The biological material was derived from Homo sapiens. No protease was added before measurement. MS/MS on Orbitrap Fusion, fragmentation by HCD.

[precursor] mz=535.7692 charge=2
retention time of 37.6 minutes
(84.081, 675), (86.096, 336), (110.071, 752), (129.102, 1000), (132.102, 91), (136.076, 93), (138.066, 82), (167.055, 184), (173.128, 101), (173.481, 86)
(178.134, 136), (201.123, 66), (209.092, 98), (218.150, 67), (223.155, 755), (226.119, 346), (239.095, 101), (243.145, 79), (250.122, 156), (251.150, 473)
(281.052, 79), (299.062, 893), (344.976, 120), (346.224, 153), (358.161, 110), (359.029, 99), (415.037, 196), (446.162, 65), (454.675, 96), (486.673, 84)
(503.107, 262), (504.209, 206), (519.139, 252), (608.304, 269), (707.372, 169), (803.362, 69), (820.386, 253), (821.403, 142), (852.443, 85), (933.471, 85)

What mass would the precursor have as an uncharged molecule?
Using (m/z − 1.00728) × 2, the mass is 1069.524 Da.

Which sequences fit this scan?
HILEDVNKC
Reliability: 99%

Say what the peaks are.
- imm. K-NH3, 84.081
- imm. L/I, 86.096
- imm. H, 110.071
- a2+, 223.155
- y2+, 250.122
- b2+, 251.150
- b3-H2O+, 346.224
- int LED, 358.161
- b5+, 608.304
- b6+, 707.372
- y7-NH3+, 803.362
- y7+, 820.386
- y8+, 933.471

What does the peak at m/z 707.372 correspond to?
m/z 707.372 corresponds to b6+, i.e. the first 6 residues (HILEDV), charge 1+.

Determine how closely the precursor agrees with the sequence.
The calculated value is m/z 535.7686, and the resulting error is +1.1 ppm.

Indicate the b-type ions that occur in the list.
b2, b5 and b6.

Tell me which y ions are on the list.
y2, y7 and y8.